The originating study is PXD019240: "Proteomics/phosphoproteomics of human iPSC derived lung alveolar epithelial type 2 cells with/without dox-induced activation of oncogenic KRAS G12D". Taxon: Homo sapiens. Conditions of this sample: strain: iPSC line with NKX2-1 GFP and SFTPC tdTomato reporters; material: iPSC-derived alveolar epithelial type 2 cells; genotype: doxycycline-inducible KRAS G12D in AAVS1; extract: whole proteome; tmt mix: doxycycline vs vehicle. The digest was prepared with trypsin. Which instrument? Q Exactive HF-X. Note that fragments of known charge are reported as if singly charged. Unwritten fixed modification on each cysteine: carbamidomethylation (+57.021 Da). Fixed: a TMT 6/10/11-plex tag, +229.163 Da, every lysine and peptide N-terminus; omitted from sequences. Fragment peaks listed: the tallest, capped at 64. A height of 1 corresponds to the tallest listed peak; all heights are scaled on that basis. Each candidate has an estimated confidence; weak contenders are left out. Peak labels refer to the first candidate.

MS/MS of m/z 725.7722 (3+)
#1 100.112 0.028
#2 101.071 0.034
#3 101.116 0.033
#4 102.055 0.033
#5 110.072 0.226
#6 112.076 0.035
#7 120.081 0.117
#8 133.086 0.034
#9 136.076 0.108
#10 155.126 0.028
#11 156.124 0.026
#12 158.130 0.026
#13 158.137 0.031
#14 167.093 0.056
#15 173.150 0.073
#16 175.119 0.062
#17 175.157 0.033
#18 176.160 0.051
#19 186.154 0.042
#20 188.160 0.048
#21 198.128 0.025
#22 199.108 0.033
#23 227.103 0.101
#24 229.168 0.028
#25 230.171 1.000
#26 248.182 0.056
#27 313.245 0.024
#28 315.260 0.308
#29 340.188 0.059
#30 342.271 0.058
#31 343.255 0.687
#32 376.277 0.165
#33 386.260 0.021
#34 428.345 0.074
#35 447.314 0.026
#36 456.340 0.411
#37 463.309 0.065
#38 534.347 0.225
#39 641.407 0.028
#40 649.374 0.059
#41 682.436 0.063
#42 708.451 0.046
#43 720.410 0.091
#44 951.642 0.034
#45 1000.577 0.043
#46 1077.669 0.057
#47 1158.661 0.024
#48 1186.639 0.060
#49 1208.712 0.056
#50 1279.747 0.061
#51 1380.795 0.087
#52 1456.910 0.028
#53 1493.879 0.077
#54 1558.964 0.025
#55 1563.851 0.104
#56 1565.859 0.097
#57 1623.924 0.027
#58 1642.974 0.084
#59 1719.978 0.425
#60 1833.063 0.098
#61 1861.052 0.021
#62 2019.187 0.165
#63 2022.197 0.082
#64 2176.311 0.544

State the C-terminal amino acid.
It is lysine (K).

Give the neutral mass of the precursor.
2174.295 Da = 3 × (m/z − 1.00728).

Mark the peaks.
376.277 y1+ +K | 463.309 y2+ +S | 534.347 y3+ +A | 649.374 y4+ +D | 720.410 y5+ +A | 1077.669 y6+ +K | 1208.712 y7+ +M | 1279.747 y8+ +A | 1380.795 y9+ +T | 1493.879 y10+ +I | 1719.978 y12+ +PE | 1833.063 y13+ +I | 343.255 b1+ +I | 456.340 b2+ +I | 682.436 b4+ +PE | 315.260 a1+ | 428.345 a2+ | 199.108 int. PE-CO | 227.103 int. PE | 340.188 int. IPE | 102.055 Imm-E | 230.171 tag ion

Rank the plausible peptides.
IIPEITAMKADASK
Match confidence: firm
Other candidates: none

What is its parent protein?
DNA topoisomerase 2-beta (TOP2B, Q02880), residues 1242 to 1255.

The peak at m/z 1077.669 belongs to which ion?
m/z 1077.669 is due to y6+, that is, the last 6 residues (KADASK), charge 1+.